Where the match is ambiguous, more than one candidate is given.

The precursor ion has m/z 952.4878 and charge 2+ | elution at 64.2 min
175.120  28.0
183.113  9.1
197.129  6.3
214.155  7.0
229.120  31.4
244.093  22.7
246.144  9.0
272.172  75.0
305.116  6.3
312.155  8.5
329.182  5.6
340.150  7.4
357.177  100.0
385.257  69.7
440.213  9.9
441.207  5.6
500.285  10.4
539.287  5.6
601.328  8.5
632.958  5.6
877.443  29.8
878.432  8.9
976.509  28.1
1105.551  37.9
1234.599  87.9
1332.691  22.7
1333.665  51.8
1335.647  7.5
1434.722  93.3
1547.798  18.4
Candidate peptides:
1. LDQITVEEVM(diox)LTDIPR: 0.90
Mods: dioxidation on M10 | Elemental formula: C81H138N20O30S | Theoretical neutral mass: 1902.9608 Da | Intensity explained: 86% | Cleavages seen: 13 of 15
Peak labels:
175.120  28.0 <y1>
183.113  9.1 <?>
197.129  6.3 <?>
214.155  7.0 <?>
229.120  31.4 <b2>
244.093  22.7 <internal DQ>
246.144  9.0 <?>
272.172  75.0 <y2>
305.116  6.3 <?>
312.155  8.5 <?>
329.182  5.6 <a3>
340.150  7.4 <b3-NH3>
357.177  100.0 <b3>
385.257  69.7 <y3>
440.213  9.9 <?>
441.207  5.6 <?>
500.285  10.4 <y4>
539.287  5.6 <?>
601.328  8.5 <y5>
632.958  5.6 <?>
877.443  29.8 <y7>
878.432  8.9 <?>
976.509  28.1 <y8>
1105.551  37.9 <y9>
1234.599  87.9 <y10>
1332.691  22.7 <?>
1333.665  51.8 <y11>
1335.647  7.5 <?>
1434.722  93.3 <y12>
1547.798  18.4 <y13>

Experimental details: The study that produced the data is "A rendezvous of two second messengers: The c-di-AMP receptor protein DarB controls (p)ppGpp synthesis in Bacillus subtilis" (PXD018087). The sample was sourced from Bacillus subtilis subsp. subtilis str. 168. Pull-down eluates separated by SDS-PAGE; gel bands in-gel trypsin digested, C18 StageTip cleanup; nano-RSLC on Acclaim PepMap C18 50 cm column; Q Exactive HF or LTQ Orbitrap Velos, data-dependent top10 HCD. The sample: strain: 168; material: affinity pull-down eluate; extract: SDS-PAGE gel band, in-gel trypsin digest. The digest was prepared with trypsin. Fragment ions were generated by HCD.